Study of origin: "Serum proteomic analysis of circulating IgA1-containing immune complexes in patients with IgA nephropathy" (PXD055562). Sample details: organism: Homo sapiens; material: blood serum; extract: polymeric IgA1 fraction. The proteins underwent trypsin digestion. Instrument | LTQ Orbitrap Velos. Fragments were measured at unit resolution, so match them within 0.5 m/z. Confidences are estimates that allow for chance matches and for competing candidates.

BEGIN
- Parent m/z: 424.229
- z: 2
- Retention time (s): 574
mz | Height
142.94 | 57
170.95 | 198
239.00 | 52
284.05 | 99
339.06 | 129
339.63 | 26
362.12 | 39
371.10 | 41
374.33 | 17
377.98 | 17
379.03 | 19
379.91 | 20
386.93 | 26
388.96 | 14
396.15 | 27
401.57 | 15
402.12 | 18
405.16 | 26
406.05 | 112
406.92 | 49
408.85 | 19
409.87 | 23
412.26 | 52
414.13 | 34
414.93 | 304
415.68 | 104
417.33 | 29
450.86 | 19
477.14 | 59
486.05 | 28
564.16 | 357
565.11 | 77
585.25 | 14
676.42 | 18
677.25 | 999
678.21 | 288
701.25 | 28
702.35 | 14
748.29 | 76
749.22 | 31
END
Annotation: 362.12 = y3 +SQK; 477.14 = y4 +D; 239.00 = y4(2+); 564.16 = y5 +S; 677.25 = y6 +I; 339.06 = y6(2+); 748.29 = y7 +A; 170.95 = b2 +VA; 284.05 = b3 +I; 371.10 = b4 +S; 486.05 = b5 +D; 701.25 = b7 +SQ; 142.94 = a2; 414.93 = parent-18(2+); 565.11 = y5 isotope; 678.21 = y6 isotope; 702.35 = b7 isotope; 749.22 = y7 isotope
ID: VAISDSQK 99%
Modified residues: none | Formula: C35H62N10O14 | Neutral mass: 846.443 Da | Residues the ladder does not order: S6-Q7